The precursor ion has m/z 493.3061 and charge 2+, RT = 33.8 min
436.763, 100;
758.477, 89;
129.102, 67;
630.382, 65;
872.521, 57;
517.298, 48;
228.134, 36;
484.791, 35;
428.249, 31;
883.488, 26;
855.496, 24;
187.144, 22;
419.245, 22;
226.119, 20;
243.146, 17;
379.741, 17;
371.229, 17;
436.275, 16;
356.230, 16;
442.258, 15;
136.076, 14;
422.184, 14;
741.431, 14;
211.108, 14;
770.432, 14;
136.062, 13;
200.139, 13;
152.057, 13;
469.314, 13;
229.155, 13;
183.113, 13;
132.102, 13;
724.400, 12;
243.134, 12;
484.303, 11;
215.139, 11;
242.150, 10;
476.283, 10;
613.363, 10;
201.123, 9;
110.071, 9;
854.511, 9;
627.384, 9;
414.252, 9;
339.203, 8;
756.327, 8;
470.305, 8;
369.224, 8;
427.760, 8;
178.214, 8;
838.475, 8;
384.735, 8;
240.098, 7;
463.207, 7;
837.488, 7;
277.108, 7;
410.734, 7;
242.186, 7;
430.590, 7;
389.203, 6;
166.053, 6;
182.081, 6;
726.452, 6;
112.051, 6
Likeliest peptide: INKIKEQL (uncertain, 60%); or LNKIEKQI (uncertain, 40%)
The evidence is split between these peptides.
Measured neutral mass: 984.598 Da
Annotation (best match): y_7++ = 436.763 | y_6 = 758.477 | y_5 = 630.382 | y_7 = 872.521 | y_4 = 517.298 | b_2 = 228.134 | parent-NH3++ = 484.791 | y_7-NH3++ = 428.249 | y_7-NH3 = 855.496 | b_7-NH3++ = 419.245 | internal NK = 243.146 | y_6++ = 379.741 | y_6-NH3++ = 371.229 | b_3 = 356.230 | b_2-NH3 = 211.108 | a_2 = 200.139 | b_4 = 469.314 | y_1 = 132.102 | y_2-NH3 = 243.134 | parent-H2O++ = 484.303 | y_2-H2O = 242.150 | b_7 = 854.511 | b_3-NH3 = 339.203 | b_7++ = 427.760 | b_7-NH3 = 837.488 | internal KI = 242.186 | y_3 = 389.203 | b_6 = 726.452

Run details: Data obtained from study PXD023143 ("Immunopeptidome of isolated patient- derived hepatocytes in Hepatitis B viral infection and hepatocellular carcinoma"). The sample was sourced from Homo sapiens. Experimental condition: extract: HLA-I bound peptides (immunoprecipitation). Digestion: none; peptides measured without protease treatment. Instrument: Orbitrap Fusion Lumos (fragmentation by HCD).